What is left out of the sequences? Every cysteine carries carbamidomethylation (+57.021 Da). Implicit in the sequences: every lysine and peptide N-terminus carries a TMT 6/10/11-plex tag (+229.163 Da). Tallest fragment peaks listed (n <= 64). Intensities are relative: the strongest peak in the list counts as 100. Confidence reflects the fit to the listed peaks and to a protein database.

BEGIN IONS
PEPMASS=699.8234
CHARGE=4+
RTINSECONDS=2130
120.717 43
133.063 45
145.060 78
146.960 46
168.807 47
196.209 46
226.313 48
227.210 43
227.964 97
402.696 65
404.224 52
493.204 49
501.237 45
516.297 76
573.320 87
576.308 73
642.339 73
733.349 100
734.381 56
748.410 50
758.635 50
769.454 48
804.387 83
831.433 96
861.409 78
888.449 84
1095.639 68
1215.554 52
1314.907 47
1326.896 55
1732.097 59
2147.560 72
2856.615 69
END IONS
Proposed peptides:
  GSAAGCAGTGGASGSGAGGSGGSGPGTATGATR: 90%
PTMs: only the fixed ones | Chemical formula: C104[13C]4H179N38[15N]O46S | Calculated monoisotopic mass: 2795.2692 Da | Precursor error: -1.7 ppm | Matched intensity: 42% | Bonds covered: 10 of 32 | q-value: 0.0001 | From protein: cGMP-dependent protein kinase, isozyme 2 forms cD4/T1/T3A/T3B (for, Q03043) | Species: Drosophila melanogaster | Order not shown by the fragments: G1-A4, T9-S23, G26-T27, A28-T29, G30-R33
Assignments: 145.060 = internal SG, 404.224 = y_4+, 516.297 = b_4+, 573.320 = b_5+, 576.308 = y_6+, 733.349 = b_6+, 734.381 = y_8+, 804.387 = b_7+, 831.433 = y_9+, 861.409 = b_8+, 888.449 = y_10+

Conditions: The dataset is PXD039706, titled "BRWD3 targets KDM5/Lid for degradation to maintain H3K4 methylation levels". Sample origin: Drosophila melanogaster. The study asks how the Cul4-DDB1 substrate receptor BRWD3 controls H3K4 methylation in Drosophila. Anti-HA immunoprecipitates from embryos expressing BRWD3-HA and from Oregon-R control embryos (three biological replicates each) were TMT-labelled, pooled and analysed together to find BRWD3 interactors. The sample: material: embryos; time: 18-24 h after egg laying; extract: anti-HA immunoprecipitation; mixed conditions: BRWD3-HA IP and Oregon-R control IP, 3 replicates each. Peptides were generated by digestion with trypsin. Run on Orbitrap Fusion, fragmented with HCD.